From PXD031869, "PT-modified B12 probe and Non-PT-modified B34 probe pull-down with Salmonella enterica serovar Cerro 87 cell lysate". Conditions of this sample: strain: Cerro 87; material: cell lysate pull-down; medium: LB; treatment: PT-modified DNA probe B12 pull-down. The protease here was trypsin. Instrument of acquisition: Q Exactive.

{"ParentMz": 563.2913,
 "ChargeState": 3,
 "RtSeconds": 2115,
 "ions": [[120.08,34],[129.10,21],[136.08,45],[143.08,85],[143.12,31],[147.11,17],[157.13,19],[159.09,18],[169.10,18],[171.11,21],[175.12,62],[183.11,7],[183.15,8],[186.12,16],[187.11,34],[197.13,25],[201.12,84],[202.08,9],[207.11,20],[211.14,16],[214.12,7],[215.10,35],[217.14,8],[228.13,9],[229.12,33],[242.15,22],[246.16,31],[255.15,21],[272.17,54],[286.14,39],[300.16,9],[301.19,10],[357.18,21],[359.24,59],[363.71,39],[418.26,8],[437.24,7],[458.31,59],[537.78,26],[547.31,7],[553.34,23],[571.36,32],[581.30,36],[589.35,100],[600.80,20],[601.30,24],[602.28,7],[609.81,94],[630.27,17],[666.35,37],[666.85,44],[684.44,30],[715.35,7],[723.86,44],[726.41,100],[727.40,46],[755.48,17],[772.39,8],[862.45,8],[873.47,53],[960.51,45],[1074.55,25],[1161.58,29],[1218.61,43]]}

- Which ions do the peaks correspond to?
  120.08 (imm(F)), 143.08 (b2), 143.12 (AV-CO internal), 171.11 (AV internal), 175.12 (y1), 187.11 (VD-CO internal), 201.12 (DL-CO internal), 202.08 (SN internal), 215.10 (VD internal), 229.12 (DL internal), 242.15 (b3), 246.16 (y2), 286.14 (AVD internal), 357.18 (b4), 359.24 (y3), 363.71 (y6++), 437.24 (y7++), 458.31 (y4), 537.78 (y9++), 581.30 (y10++), 589.35 (y5), 600.80 (y11-H2O++), 601.30 (y11-NH3++), 609.81 (y11++), 666.35 (y12++), 666.85 (y12++ isotope), 715.35 (y13-NH3++), 723.86 (y13++), 726.41 (y6), 873.47 (y7), 960.51 (y8), 1074.55 (y9), 1161.58 (y10), 1218.61 (y11)

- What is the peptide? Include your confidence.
  AAVDLGSNSFHMVIAR
ID confidence: near certain, 99%

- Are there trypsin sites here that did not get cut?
  It has none.